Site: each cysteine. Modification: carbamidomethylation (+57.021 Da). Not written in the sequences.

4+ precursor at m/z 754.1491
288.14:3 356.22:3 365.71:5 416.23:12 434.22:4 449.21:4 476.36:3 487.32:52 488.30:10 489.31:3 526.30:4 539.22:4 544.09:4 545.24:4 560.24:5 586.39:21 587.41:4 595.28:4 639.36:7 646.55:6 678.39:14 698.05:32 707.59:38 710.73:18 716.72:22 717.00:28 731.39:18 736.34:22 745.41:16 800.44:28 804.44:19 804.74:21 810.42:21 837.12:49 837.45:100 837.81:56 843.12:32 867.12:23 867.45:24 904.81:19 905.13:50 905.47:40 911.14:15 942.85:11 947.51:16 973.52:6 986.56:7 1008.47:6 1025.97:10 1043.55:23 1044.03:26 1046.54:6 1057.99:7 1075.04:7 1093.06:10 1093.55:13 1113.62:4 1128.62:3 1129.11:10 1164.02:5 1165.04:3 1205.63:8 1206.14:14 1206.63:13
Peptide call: VAIGGGAPISVQSMTNTETRDVAATVAQIR, 0.90
PTMs: none
Chemical formula: C126H217N39O44S
Theoretical neutral mass: 3012.5662 Da
Precursor mass error: +0.4 ppm
Matched intensity: 24%
Backbone bonds with an ion: 13 of 29
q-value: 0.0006
Protein: 4-hydroxy-3-methylbut-2-en-1-yl diphosphate synthase (flavodoxin) (ispG, A0A1E7YLC6)
Residues the ladder does not order: V1-I3, G4-A7, P8-I9, Q12-R20, D21-V22, I29-R30
Assigned peaks: 487.32 = y4 | 698.05 = y19+++ | 1043.55 = y10 | 736.34 = b9 | 586.39 = y5 | 731.39 = y20+++ | 911.14 = y27+++ | 1093.55 = b22++ | 416.23 = y3 | 488.30 = y4 iso1 | 1205.63 = b25-H2O++ | 973.52 = y18-H2O++ | 1046.54 = y19++ | 1164.02 = b24++ | 587.41 = y5 iso1 | 526.30 = b7 | 1128.62 = b23++ | 288.14 = y2

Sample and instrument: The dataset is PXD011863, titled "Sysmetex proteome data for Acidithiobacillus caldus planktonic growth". The biological material was derived from Acidithiobacillus caldus. Protein digestion was performed with trypsin. Tandem mass spectra were obtained on LTQ Orbitrap Elite. Low-resolution MS/MS; allow 0.5 m/z on fragment masses.